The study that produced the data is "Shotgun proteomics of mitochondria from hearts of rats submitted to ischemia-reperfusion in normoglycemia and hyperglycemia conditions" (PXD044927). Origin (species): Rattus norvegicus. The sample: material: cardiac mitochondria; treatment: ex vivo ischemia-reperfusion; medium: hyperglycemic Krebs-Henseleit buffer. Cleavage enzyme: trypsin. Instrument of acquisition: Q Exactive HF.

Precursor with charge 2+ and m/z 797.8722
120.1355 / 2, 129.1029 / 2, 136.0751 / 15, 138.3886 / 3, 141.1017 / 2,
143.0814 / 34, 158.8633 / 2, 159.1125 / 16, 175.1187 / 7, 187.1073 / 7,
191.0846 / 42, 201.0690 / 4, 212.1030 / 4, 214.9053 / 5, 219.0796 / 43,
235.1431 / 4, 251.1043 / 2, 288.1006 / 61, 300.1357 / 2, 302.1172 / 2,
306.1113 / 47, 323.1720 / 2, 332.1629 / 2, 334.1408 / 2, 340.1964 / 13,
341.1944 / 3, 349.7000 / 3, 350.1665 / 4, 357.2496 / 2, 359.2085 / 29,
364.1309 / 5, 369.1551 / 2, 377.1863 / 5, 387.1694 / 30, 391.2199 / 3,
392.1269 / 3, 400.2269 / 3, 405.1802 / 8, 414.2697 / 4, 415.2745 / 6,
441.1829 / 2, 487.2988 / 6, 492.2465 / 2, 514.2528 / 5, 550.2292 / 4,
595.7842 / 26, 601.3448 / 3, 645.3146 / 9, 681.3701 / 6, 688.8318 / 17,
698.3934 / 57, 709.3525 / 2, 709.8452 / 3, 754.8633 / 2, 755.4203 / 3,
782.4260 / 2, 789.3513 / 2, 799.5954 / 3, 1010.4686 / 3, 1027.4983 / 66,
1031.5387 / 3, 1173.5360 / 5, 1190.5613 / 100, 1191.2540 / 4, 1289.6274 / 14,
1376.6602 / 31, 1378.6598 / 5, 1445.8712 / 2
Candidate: SMSVYC[+125.0477]TPNKPSR - almost certain, 99%
Modified residues: N-ethylmaleimide on C6
Theoretical neutral mass: 1593.7279 Da
Precursor mass error: +1.2 ppm
Matched intensity: 82%
Precursor neutral mass: 1593.730 Da
Order not fixed by the main ion series: S1-M2, K10-S12
Fragment assignments: {"136.08": "immonium Y", "159.11": "internal SV-CO", "175.12": "y1", "187.11": "internal SV", "191.08": "a2", "201.07": "b2-H2O", "212.10": "internal PN", "219.08": "b2", "288.10": "b3-H2O", "306.11": "b3", "340.20": "internal PNK", "341.19": "y3-H2O", "349.70": "y6++", "364.13": "internal YC[+125.0477]-CO", "377.19": "a4", "387.17": "b4-H2O", "391.22": "y7-H2O++", "392.13": "internal YC[+125.0477]", "400.23": "y7++", "405.18": "b4", "487.30": "y4", "514.25": "y8++", "550.23": "b5-H2O", "595.78": "y9++", "601.34": "y5", "645.31": "y10++", "681.37": "y6-NH3", "688.83": "y11++", "698.39": "y6", "789.35": "precursor-NH3++", "1010.47": "y8-NH3", "1027.50": "y8", "1173.54": "y9-NH3", "1190.56": "y9", "1289.63": "y10", "1376.66": "y11"}